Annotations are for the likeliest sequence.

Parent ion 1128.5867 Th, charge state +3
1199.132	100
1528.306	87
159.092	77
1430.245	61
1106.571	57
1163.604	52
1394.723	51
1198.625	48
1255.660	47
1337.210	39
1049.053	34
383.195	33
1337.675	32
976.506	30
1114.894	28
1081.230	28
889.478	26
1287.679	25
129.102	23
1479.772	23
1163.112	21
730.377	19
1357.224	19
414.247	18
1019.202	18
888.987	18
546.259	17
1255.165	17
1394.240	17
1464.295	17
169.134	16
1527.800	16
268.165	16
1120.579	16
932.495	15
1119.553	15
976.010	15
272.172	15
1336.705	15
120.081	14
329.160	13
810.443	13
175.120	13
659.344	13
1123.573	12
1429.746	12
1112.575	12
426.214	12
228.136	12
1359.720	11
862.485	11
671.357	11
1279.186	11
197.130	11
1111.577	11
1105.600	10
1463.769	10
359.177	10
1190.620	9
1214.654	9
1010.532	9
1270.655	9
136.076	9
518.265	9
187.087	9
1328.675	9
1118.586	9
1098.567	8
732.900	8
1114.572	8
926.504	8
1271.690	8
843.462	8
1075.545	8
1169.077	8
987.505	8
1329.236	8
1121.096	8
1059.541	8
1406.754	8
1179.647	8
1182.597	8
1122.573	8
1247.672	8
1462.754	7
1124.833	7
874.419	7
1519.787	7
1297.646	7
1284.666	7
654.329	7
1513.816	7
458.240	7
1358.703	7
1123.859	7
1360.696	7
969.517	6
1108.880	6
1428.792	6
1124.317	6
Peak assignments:
  1190.62 y10
  1049.05 y19++
  1105.60 y20++ +L
  1214.65 y22++ +AF
  1279.19 y23++ +E
  1357.22 y25++ +GV
  1406.75 y26++ +V
  1463.77 y27++ +N
  228.14 b3 +GGL
  359.18 b4 +M
  458.24 b5 +V
  671.36 b7 +NV
  1287.68 b13
  129.10 y1-H2O
  1075.55 y9-H2O
  654.33 b7-NH3
  1270.66 b13-NH3
  1329.24 b26-H2O++
  120.08 imm. F
  136.08 imm. Y
Interpretation: GGLMVNVGVEAFLPGSQVDIIPPRDLNEYVGK (prob. 0.90)
PTMs: none
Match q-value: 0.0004
Protein match: 30S ribosomal protein S1 (Amuc_0247, B2UME1)
Organism: Akkermansia muciniphila
Likely co-fragmented peptide: AAWPVADYIAINFSSPNTPGLRDLQAAEPAAR, 3+, precursor 1128.25. Ions: y1 175.12, b3 329.16, y4 414.25, b4 426.21, b8 874.42, y9 926.50

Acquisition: Sample source (organism): Akkermansia muciniphila ATCC BAA-835. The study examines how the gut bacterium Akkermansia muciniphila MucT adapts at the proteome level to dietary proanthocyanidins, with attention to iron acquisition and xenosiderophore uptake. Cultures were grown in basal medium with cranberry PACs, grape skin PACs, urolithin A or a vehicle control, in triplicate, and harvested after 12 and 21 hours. Recorded for this sample: strain: MucT (ATCC BAA-835); material: cells; medium: basal medium; treatment: vehicle control; time: 12 h. Cleavage enzyme: trypsin. How were the spectra acquired? On Orbitrap Exploris 480, using HCD.